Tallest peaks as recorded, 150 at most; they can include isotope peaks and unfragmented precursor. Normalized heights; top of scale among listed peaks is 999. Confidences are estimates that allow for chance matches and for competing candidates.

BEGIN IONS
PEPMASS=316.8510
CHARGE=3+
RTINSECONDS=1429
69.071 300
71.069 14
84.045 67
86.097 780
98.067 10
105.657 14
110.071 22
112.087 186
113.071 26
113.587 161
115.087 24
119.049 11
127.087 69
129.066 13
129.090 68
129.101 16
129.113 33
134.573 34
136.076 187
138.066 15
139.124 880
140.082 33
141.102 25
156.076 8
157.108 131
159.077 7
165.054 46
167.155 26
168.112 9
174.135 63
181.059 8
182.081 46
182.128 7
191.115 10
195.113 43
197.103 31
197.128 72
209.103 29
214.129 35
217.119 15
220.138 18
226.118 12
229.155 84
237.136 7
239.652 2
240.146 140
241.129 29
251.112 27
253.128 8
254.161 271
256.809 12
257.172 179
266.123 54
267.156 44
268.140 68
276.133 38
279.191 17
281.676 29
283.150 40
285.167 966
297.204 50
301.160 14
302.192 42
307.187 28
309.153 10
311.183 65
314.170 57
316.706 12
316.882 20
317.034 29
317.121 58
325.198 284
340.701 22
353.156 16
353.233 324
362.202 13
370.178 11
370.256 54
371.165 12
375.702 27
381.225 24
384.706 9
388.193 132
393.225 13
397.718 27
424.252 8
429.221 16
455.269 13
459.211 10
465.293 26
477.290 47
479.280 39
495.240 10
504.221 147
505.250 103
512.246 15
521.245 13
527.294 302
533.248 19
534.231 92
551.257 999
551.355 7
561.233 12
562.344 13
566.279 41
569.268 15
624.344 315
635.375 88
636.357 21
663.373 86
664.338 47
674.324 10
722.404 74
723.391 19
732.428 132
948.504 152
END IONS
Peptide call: RPAPGRPPT
Probability: 99%
Chemical formula: C41H69N15O11
Precursor mass error: +1.1 ppm
Bond coverage: 5 of 8
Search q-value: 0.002
Protein match: Soluble calcium-activated nucleotidase 1 (CANT1, Q8WVQ1)
Stretches of unproven order: R1-P2, G5-R6, P8-T9
Fragment assignments:
217.119: y2+
314.170: y3+
527.294: y5+
624.344: y6+
254.161: b2+
325.198: b3+
635.375: b6+
732.428: b7+
237.136: b2-NH3+
307.187: b3-H2O+
129.113: a1+
297.204: a3+
112.087: imm. R-NH3

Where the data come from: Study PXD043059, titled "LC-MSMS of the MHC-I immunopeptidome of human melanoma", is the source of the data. Sample origin: Homo sapiens. Sample details: extract: MHC class I immunoprecipitated peptides. These are peptides measured without any protease digest. For these measurements the instrument was orbitrap.